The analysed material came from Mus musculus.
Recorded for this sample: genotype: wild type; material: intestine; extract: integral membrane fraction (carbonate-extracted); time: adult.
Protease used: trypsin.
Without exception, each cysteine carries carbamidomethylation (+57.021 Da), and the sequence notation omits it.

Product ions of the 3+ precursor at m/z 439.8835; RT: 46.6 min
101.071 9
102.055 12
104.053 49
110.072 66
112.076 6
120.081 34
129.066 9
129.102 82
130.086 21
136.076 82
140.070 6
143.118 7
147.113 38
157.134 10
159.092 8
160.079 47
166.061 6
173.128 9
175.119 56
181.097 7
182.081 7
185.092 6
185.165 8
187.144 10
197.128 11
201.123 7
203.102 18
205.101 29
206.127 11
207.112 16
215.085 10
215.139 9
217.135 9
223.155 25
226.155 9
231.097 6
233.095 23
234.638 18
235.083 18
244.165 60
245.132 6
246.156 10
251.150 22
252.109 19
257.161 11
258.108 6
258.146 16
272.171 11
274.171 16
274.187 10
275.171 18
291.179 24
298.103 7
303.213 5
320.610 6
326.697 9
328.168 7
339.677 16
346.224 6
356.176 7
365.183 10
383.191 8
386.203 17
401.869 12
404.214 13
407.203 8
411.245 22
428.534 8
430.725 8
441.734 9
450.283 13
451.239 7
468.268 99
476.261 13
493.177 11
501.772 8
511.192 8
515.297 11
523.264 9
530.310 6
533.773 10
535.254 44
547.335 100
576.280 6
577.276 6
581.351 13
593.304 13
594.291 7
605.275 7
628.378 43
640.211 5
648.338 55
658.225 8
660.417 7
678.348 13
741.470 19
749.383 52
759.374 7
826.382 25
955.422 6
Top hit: NHN[+0.9840]GSM[+15.9949]LPFKR
Confidence: confident
Modified residues: deamidation on N3 and oxidation on M6
Molecular formula: C56H88N18O17S
Calculated monoisotopic mass: 1316.6296 Da
Mass error: -0.7 ppm
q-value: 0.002
Protein: 1-acyl-sn-glycerol-3-phosphate acyltransferase alpha (Agpat1, O35083)
Position in protein: 179-189
Taxon: Mus musculus
Precursor neutral mass: 1316.629 Da
Fragment matches: 175.12 = y1, 303.21 = y2, 450.28 = y3, 547.34 = y4, 274.17 = y4++, 660.42 = y5, 476.26 = y8++, 533.77 = y9++, 401.87 = y10+++, 252.11 = b2, 511.19 = b5, 658.23 = b6, 217.14 = y3-NH3++, 530.31 = y4-NH3, 501.77 = y9-CH4SO++, 593.30 = y10-H2O++, 235.08 = b2-NH3, 493.18 = b5-H2O, 640.21 = b6-H2O, 320.61 = b6-H2O++, 104.05 = Imm-M, 110.07 = Imm-H, 120.08 = Imm-F